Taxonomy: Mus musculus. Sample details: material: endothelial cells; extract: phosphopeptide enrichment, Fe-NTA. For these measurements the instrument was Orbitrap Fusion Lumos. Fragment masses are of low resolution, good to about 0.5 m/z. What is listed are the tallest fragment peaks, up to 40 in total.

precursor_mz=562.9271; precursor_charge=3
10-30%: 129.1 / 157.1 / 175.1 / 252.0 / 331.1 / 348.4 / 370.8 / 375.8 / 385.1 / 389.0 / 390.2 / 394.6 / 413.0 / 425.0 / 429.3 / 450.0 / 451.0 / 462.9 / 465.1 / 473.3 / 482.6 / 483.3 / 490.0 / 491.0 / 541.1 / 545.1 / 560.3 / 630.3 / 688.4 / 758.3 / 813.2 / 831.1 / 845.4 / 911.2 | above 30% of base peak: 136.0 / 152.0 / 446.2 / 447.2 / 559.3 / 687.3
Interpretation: KES[Phospho]SNTDSAGALGTLR, probability 0.45; or KESS[Phospho]NTDSAGALGTLR, probability 0.35; or KESSNT[Phospho]DSAGALGTLR, probability 0.15
The peaks do not settle the modification site.
From protein: Nitric oxide synthase 3 (Nos3, P70313)
Position in protein: 630-645
Species: Mus musculus
Interpreted peaks, assuming the first: 175.1: y1 +R | 446.2: y4 +GTL | 559.3: y5 +L | 630.3: y6 +A | 687.3: y7 +G | 758.3: y8 +A | 845.4: y9 +S | 425.0: b3 +KES[Phospho] | 465.1: b8²⁺ | 370.8: y8-H2O²⁺ | 688.4: y7 iso1